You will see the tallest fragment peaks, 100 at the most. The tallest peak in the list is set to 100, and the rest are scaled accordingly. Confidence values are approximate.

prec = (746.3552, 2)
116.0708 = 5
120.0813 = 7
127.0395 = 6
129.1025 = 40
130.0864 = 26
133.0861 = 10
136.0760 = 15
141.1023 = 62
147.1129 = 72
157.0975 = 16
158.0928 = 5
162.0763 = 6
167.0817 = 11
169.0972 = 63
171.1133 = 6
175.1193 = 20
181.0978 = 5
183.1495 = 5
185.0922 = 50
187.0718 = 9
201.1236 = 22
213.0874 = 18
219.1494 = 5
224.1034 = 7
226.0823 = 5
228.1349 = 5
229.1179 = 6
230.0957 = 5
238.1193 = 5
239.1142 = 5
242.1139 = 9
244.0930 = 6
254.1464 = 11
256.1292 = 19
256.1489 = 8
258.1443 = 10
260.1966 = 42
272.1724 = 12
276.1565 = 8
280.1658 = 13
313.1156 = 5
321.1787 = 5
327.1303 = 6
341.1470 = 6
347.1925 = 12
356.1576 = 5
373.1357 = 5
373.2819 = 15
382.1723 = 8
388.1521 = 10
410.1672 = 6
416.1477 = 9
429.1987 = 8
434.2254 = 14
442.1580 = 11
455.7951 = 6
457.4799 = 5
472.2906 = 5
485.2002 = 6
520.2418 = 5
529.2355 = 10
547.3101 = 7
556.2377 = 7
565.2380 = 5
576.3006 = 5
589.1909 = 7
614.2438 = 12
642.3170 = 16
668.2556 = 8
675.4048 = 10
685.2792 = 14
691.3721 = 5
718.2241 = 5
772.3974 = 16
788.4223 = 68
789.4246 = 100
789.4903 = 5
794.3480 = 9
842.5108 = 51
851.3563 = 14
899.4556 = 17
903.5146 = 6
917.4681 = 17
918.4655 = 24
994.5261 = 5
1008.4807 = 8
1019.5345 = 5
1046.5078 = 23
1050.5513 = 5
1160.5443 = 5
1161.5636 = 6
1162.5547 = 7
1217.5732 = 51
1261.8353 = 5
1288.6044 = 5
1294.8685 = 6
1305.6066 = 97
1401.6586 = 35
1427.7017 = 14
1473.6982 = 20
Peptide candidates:
1) (+26.02)-DANDM(+15.99)LDKLSAEK (85%)
Modified residues: an acetaldehyde adduct on the N-terminus and oxidation on M5
Theoretical neutral mass: 1490.6923 Da
Mass error: +2.4 ppm
Explained intensity: 19%
Backbone bonds with an ion: 10 of 12
Observed mass: 1490.696 Da
Order taken from the database: D1-A2, L6-D7
Peak labels: 147.11: y1; 276.16: y2; 347.19: y3; 434.23: y4; 547.31: y5; 675.40: y6; 903.51: y8; 1050.55: y9; 213.09: b2; 327.13: b3; 442.16: b4; 589.19: b5; 129.10: y1-H2O; 130.09: y1-NH3; 258.14: y2-H2O; 185.09: a2

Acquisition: Proteolytic enzyme: trypsin. Measurements were performed with Q Exactive as the instrument. Fragment peaks have been charge-reduced to 1+ wherever their charge could be determined.